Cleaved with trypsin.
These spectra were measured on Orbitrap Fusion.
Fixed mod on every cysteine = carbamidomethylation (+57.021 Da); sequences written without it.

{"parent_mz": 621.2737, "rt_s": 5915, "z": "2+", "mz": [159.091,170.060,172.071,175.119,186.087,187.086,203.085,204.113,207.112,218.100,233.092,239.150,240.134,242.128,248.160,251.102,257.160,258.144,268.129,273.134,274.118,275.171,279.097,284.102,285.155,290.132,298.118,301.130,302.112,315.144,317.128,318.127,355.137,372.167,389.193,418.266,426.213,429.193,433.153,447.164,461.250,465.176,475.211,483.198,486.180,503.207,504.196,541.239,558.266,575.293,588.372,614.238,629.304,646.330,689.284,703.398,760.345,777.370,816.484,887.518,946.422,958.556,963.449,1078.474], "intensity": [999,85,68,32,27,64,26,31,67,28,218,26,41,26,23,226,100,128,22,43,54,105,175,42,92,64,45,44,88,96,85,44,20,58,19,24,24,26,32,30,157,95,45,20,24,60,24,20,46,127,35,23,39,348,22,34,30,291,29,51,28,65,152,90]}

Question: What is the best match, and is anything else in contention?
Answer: YDWMANWQK 99%

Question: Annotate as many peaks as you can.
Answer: Imm-W at 159.091, y5 at 646.330, y6 at 777.370, a2 at 251.102, b2 at 279.097, y3 at 461.250, y7 at 963.449, y2-NH3 at 258.144, y4 at 575.293, y2 at 275.171, y2-H2O at 257.160, internal WQ at 315.144, b3 at 465.176, y8 at 1078.474, internal DW at 302.112, internal MAN at 317.128, internal WM-CO at 290.132, internal WMAN at 503.207, internal ANW at 372.167, internal DW-CO at 274.118, y4-NH3 at 558.266, internal WM at 318.127, internal NW at 301.130, internal NW-CO at 273.134, y5-NH3 at 629.304, internal DWM at 433.153, y6-NH3 at 760.345, b3-H2O at 447.164, y7-NH3 at 946.422, internal AN at 186.087, internal MA at 203.085, y6++ at 389.193

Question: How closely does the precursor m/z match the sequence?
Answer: theoretical_mz=621.2740; error=-0.5 ppm.

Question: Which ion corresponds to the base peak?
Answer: The ion at m/z 159.091 is Imm-W, corresponding to the immonium ion of tryptophan.